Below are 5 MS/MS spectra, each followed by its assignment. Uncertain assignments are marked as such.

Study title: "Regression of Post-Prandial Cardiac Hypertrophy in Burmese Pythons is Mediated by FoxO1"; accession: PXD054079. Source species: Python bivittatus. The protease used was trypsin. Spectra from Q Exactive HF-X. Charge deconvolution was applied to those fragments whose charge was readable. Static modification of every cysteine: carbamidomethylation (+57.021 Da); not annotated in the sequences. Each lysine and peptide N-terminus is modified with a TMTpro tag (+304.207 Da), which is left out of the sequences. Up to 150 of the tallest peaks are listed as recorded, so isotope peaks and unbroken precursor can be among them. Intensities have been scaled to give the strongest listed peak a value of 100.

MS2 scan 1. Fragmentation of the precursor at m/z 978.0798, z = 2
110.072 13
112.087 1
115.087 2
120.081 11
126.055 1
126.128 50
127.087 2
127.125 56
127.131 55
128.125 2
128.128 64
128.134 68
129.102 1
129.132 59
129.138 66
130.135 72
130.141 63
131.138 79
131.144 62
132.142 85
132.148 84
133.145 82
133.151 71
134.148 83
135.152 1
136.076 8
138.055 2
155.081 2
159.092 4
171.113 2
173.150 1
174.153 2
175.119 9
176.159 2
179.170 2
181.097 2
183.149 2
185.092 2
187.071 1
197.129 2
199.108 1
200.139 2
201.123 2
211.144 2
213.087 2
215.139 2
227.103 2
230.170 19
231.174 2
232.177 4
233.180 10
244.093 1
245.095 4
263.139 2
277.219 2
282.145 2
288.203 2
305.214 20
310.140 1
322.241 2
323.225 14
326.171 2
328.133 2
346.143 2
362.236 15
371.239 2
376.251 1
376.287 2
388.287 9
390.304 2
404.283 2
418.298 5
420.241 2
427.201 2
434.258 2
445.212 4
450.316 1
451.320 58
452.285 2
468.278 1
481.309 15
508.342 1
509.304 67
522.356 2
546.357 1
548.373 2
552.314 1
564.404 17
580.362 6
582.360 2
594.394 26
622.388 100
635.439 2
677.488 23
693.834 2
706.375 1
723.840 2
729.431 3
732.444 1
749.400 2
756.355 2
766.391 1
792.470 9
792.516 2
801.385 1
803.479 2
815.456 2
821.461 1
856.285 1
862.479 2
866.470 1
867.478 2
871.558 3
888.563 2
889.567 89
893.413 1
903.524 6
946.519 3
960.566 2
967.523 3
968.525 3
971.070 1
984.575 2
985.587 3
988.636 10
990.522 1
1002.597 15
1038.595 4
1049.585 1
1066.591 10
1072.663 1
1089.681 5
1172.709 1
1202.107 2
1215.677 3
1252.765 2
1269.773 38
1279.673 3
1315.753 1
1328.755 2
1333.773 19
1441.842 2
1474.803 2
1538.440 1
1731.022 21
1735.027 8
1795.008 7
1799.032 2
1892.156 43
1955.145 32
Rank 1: GFIPM(ox)TVPDLLK
Confidence in the match: 99%
Residues the ladder does not order: P4-M5
Fragment ions: 120.081 imm. F, 126.128 tag reporter, 127.125 tag reporter, 127.131 tag reporter, 128.125 tag reporter, 128.128 tag reporter, 128.134 tag reporter, 129.132 tag reporter, 129.138 tag reporter, 130.135 tag reporter, 130.141 tag reporter, 131.138 tag reporter, 131.144 tag reporter, 132.142 tag reporter, 132.148 tag reporter, 133.145 tag reporter, 133.151 tag reporter, 134.148 tag reporter, 135.152 tag reporter, 183.149 internal IP-CO, 185.092 internal PD-CO, 197.129 internal VP, 201.123 internal TV, 211.144 internal IP, 213.087 internal PD, 245.095 internal PM(ox), 305.214 intact tag, 326.171 internal PDL, 328.133 internal PM(ox)T-H2O, 346.143 internal PM(ox)T, 362.236 b1, 445.212 internal PM(ox)TV, 451.320 y1, 481.309 a2, 509.304 b2, 564.404 y2, 594.394 a3, 622.388 b3, 677.488 y3, 792.516 y4, 866.470 b5, 871.558 y5-H2O, 889.567 y5, 903.524 b6-CH4SO, 967.523 b6, 968.525 b6 isotope, 988.636 y6, 1002.597 b7-CH4SO, 1038.595 a7, 1066.591 b7, 1072.663 y7-NH3, 1089.681 y7, 1269.773 y9-CH4SO, 1315.753 y9-H2O, 1333.773 y9, 1955.145 precursor

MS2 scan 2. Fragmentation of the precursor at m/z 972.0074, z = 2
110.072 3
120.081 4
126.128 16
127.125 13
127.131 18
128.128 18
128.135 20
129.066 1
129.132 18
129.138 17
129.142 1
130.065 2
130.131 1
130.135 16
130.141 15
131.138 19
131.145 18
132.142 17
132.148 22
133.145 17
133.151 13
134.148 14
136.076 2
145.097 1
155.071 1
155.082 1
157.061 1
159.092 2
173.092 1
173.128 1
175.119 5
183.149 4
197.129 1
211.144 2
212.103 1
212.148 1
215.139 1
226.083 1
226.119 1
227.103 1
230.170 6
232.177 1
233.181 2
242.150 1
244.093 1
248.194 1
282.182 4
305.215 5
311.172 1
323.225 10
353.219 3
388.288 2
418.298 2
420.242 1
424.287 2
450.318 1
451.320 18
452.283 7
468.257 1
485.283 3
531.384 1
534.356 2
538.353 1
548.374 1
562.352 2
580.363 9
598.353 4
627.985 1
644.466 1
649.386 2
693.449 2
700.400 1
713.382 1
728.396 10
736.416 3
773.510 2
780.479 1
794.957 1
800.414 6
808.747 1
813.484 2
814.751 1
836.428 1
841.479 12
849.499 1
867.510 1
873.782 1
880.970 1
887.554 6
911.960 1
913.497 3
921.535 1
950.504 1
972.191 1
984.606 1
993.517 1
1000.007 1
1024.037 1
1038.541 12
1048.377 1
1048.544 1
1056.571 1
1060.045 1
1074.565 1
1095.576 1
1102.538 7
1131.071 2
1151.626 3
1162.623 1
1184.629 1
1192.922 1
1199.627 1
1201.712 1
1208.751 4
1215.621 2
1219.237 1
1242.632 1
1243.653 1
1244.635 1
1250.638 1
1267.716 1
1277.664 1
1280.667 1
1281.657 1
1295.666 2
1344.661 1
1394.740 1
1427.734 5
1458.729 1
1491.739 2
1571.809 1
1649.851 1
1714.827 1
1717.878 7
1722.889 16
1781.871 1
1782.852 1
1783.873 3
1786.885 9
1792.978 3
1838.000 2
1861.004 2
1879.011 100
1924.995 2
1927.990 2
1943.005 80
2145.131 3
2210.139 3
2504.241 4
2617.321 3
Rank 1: FFEIPM(ox)EMLPNVR
Confidence in the match: 50%
Alternatives: FFEIPMEM(ox)LPNVR (40%)
The site of the modification is ambiguous.
Fragment ions, taking the likeliest candidate: 120.081 imm. F, 126.128 tag reporter, 127.125 tag reporter, 127.131 tag reporter, 128.128 tag reporter, 128.135 tag reporter, 129.132 tag reporter, 129.138 tag reporter, 129.142 tag reporter, 130.131 tag reporter, 130.135 tag reporter, 130.141 tag reporter, 131.138 tag reporter, 131.145 tag reporter, 132.142 tag reporter, 132.148 tag reporter, 133.145 tag reporter, 133.151 tag reporter, 134.148 tag reporter, 175.119 y1, 305.215 intact tag, 424.287 a1, 452.283 b1, 468.257 y4-NH3, 485.283 y4, 700.400 a3, 728.396 b3, 813.484 a4, 841.479 b4, 1038.541 y9-CH4SO, 1102.538 y9, 1151.626 y10-CH4SO, 1215.621 y10, 1280.667 y11-CH4SO, 1281.657 b8-CH4SO, 1344.661 y11, 1394.740 b9-CH4SO, 1427.734 y12-CH4SO, 1458.729 b9, 1491.739 y12, 1943.005 precursor

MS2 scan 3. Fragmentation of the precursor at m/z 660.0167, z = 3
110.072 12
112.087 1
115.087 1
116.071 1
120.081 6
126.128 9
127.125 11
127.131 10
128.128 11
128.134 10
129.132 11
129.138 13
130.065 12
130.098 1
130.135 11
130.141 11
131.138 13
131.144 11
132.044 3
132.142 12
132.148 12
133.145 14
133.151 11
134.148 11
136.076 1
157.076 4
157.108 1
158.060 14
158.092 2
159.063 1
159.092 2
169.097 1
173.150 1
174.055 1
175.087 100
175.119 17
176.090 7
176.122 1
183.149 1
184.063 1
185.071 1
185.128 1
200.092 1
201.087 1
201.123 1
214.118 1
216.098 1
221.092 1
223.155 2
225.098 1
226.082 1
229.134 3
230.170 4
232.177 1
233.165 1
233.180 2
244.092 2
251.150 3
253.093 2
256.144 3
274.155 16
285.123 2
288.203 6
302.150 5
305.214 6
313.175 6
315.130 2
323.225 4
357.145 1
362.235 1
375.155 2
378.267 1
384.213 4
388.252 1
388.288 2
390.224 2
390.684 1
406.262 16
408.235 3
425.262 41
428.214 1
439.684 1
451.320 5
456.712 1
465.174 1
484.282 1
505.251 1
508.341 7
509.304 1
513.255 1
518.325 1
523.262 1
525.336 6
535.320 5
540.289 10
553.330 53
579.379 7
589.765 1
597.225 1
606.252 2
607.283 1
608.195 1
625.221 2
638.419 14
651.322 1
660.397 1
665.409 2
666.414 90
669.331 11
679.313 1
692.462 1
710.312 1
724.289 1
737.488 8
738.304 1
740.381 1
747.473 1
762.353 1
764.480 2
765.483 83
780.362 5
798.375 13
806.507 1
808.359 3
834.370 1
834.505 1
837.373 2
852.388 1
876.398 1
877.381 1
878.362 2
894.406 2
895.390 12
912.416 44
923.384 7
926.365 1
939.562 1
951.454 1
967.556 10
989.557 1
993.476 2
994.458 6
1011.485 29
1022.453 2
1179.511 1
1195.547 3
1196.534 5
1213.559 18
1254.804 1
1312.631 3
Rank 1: RMATCSSDQSVK
Confidence in the match: 60%
Alternatives: another sequence or form (40%)
Fragment ions: 112.087 imm. R-NH3, 126.128 tag reporter, 127.125 tag reporter, 127.131 tag reporter, 128.128 tag reporter, 128.134 tag reporter, 129.132 tag reporter, 129.138 tag reporter, 130.135 tag reporter, 130.141 tag reporter, 131.138 tag reporter, 131.144 tag reporter, 132.142 tag reporter, 132.148 tag reporter, 133.145 tag reporter, 133.151 tag reporter, 134.148 tag reporter, 305.214 intact tag, 451.320 y1, 484.282 y6++, 607.283 b8++, 747.473 y4-H2O, 765.483 y4, 967.556 y6, 993.476 b6-H2O, 994.458 b6-NH3, 1011.485 b6, 1195.547 b8-H2O, 1196.534 b8-NH3, 1213.559 b8

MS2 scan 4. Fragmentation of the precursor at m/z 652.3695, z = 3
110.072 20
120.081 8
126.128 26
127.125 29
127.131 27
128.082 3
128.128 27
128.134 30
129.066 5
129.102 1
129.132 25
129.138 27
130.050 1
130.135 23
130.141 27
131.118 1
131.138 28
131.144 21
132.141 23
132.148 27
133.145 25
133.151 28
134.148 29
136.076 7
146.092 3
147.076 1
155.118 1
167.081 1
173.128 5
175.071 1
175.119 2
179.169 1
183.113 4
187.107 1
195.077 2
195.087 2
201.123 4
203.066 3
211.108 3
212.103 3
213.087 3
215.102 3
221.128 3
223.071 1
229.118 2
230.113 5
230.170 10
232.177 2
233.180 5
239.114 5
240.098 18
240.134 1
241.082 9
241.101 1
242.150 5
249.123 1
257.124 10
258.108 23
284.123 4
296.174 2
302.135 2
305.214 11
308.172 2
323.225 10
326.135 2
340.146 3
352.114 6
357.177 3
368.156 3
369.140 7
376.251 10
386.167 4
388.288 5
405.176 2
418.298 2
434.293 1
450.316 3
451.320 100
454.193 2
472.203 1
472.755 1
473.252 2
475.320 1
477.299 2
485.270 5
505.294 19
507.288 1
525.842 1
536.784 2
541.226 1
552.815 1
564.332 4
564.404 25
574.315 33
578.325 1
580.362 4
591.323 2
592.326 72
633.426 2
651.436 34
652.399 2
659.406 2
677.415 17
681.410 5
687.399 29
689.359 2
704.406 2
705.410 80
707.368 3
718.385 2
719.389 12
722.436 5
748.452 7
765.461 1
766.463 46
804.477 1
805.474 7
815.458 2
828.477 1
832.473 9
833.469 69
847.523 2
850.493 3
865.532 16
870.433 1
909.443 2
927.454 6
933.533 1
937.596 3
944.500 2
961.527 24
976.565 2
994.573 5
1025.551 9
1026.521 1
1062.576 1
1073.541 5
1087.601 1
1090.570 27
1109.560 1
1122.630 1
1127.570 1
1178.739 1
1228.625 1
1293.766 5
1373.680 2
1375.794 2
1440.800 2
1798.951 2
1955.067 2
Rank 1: AESLQQEVDSLK
Confidence in the match: 99%
Residues the ladder does not order: D9-S10
Fragment ions: 126.128 tag reporter, 127.125 tag reporter, 127.131 tag reporter, 128.128 tag reporter, 128.134 tag reporter, 129.132 tag reporter, 129.138 tag reporter, 130.135 tag reporter, 130.141 tag reporter, 131.138 tag reporter, 131.144 tag reporter, 132.141 tag reporter, 132.148 tag reporter, 133.145 tag reporter, 133.151 tag reporter, 134.148 tag reporter, 173.128 internal SL-CO, 175.071 internal DS-CO, 183.113 internal SL-H2O, 187.107 internal VD-CO, 201.123 internal SL, 203.066 internal DS, 211.108 internal EV-H2O, 215.102 internal VD, 229.118 internal EV, 230.113 internal QE-CO, 240.098 internal QE-H2O, 241.101 internal QE-H2O isotope, 242.150 internal LQ, 257.124 internal QQ, 258.108 internal QE, 284.123 internal VDS-H2O, 302.135 internal VDS, 305.214 intact tag, 357.177 internal QEV, 368.156 internal QQE-H2O, 376.251 b1, 386.167 internal QQE, 434.293 y1-NH3, 451.320 y1, 472.203 internal QEVD, 477.299 a2, 505.294 b2, 552.815 y7-H2O++, 564.332 a3, 564.404 y2, 574.315 b3-H2O, 592.326 b3, 633.426 y3-H2O, 677.415 a4, 687.399 b4-H2O, 705.410 b4, 748.452 y4-H2O, 766.463 y4, 805.474 a5, 815.458 b5-H2O, 833.469 b5, 847.523 y5-H2O, 865.532 y5, 933.533 a6, 944.500 b6-NH3, 961.527 b6, 976.565 y6-H2O, 994.573 y6, 1062.576 a7, 1073.541 b7-NH3, 1090.570 b7, 1122.630 y7, 1373.680 b10-H2O

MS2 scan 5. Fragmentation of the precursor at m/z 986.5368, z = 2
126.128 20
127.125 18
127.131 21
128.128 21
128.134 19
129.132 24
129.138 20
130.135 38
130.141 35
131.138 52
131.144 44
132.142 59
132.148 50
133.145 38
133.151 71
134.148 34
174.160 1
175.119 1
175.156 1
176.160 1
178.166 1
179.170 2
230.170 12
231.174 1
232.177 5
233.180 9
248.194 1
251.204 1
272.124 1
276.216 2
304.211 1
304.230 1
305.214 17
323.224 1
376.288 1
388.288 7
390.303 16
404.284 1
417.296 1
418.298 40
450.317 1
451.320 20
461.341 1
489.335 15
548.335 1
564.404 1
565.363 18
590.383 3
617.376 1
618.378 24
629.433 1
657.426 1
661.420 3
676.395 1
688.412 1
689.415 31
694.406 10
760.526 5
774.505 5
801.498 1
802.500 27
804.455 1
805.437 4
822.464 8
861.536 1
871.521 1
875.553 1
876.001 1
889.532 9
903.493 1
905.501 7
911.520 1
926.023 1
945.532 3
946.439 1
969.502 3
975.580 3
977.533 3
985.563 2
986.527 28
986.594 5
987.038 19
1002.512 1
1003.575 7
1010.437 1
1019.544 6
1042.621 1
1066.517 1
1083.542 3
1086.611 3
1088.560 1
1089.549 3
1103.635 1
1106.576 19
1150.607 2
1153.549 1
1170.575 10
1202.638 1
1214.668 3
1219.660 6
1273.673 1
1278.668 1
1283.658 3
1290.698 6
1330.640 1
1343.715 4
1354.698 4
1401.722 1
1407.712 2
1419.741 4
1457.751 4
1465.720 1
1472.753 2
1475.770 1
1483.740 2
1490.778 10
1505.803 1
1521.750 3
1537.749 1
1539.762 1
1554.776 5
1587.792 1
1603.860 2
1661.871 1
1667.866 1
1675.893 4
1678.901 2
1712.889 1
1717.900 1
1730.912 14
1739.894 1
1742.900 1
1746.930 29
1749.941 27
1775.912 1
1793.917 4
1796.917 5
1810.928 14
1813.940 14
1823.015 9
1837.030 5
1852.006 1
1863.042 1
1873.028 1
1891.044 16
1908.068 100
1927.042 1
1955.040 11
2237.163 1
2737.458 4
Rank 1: IAEAISNM(ox)QENK
Confidence in the match: 99%
Residues the ladder does not order: none
Fragment ions: 126.128 tag reporter, 127.125 tag reporter, 127.131 tag reporter, 128.128 tag reporter, 128.134 tag reporter, 129.132 tag reporter, 129.138 tag reporter, 130.135 tag reporter, 130.141 tag reporter, 131.138 tag reporter, 131.144 tag reporter, 132.142 tag reporter, 132.148 tag reporter, 133.145 tag reporter, 133.151 tag reporter, 134.148 tag reporter, 272.124 internal AEA, 305.214 intact tag, 390.303 a1, 418.298 b1, 451.320 y1, 461.341 a2, 489.335 b2, 548.335 y2-NH3, 565.363 y2, 590.383 a3, 618.378 b3, 661.420 a4, 676.395 y3-H2O, 689.415 b4, 694.406 y3, 774.505 a5, 802.500 b5, 804.455 y4-H2O, 805.437 y4-NH3, 822.464 y4, 861.536 a6, 871.521 b6-H2O, 889.532 b6, 905.501 y5-CH4SO, 969.502 y5, 975.580 a7, 977.533 precursor-H2O++, 1003.575 b7, 1019.544 y6-CH4SO, 1066.517 y6-NH3, 1083.542 y6, 1086.611 b8-CH4SO, 1106.576 y7-CH4SO, 1150.607 b8, 1153.549 y7-NH3, 1170.575 y7, 1214.668 b9-CH4SO, 1219.660 y8-CH4SO, 1278.668 b9, 1283.658 y8, 1290.698 y9-CH4SO, 1343.715 b10-CH4SO, 1354.698 y9, 1407.712 b10, 1419.741 y10-CH4SO, 1457.751 b11-CH4SO, 1465.720 y10-H2O, 1483.740 y10, 1490.778 y11-CH4SO, 1521.750 b11, 1537.749 y11-NH3, 1554.776 y11